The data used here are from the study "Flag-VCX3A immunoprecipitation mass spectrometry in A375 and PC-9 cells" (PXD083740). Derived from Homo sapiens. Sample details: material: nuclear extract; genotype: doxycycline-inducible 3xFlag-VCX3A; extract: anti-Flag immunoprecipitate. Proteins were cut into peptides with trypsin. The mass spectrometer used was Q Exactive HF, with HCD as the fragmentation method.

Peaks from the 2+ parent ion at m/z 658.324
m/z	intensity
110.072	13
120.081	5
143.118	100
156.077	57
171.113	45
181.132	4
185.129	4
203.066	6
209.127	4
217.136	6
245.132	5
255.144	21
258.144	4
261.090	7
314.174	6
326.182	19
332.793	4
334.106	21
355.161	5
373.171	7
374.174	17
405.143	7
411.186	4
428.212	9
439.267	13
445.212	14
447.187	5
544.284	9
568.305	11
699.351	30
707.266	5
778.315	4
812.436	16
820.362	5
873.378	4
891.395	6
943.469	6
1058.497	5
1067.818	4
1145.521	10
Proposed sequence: AVSDMIMELAVH - secure, 99%
Calculated monoisotopic mass: 1314.6312 Da
Share of listed intensity explained: 85%
Cleavages seen: 10 of 11
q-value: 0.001
From protein: Structural maintenance of chromosomes protein 3 (SMC3, Q9UQE7)
Protein's organism: Homo sapiens
Termini: one end was not made by the enzyme
Order not fixed by the main ion series: A1-V2
Peak assignments:
143.12 a2+
156.08 y1+
171.11 b2+
699.35 y6+
255.14 y2+
334.11 int. SDM
326.18 y3+
374.17 int. IME
812.44 y7+
445.21 int. MELA
439.27 y4+
110.07 imm(H)
568.31 y5+
1145.52 y10+
261.09 int. ME
373.17 b4+
217.14 int. MI-CO
943.47 y8+
203.07 int. SD
245.13 int. MI
355.16 b4-H2O+
447.19 int. SDMI
1058.50 y9+
185.13 int. LA
258.14 b3+